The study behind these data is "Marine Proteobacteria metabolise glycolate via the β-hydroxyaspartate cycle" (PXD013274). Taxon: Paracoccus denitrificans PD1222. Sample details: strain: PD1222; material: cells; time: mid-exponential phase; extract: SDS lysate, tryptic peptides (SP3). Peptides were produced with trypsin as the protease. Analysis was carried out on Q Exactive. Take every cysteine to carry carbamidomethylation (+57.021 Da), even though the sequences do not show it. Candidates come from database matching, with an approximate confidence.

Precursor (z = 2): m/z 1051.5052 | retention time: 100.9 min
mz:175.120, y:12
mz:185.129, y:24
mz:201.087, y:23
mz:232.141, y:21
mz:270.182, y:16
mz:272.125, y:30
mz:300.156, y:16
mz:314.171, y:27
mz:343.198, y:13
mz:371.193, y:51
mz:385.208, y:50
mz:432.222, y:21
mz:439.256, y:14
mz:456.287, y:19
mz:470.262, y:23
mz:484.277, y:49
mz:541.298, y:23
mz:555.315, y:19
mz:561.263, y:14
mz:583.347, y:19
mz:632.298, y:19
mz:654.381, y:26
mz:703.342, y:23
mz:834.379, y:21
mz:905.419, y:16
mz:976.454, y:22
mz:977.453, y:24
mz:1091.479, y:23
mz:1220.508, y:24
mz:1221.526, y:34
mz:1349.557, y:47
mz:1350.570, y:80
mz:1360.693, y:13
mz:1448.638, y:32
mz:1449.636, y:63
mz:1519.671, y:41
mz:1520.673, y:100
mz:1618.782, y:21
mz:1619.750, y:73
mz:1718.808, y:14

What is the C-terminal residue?
R = arginine.

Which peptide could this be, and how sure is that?
IAEAVVAVEEDAAMAAEAEGR - confident

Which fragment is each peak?
y1: 175.120
b2: 185.129
internal AE: 201.087
y2: 232.141
internal AVV: 270.182
internal AEA: 272.125
internal EAV: 300.156
b3: 314.171
internal AEAV: 371.193
b4: 385.208
y4: 432.222
b5: 484.277
y5: 561.263
b6: 583.347
y6: 632.298
b7: 654.381
y7: 703.342
y8: 834.379
y9: 905.419
y10: 976.454
y10 iso1: 977.453
y11: 1091.479
y13: 1349.557
y14: 1448.638
y15: 1519.671

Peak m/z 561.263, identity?
Ion y5 is the peak at m/z 561.263: the last 5 residues (EAEGR), charge 1+.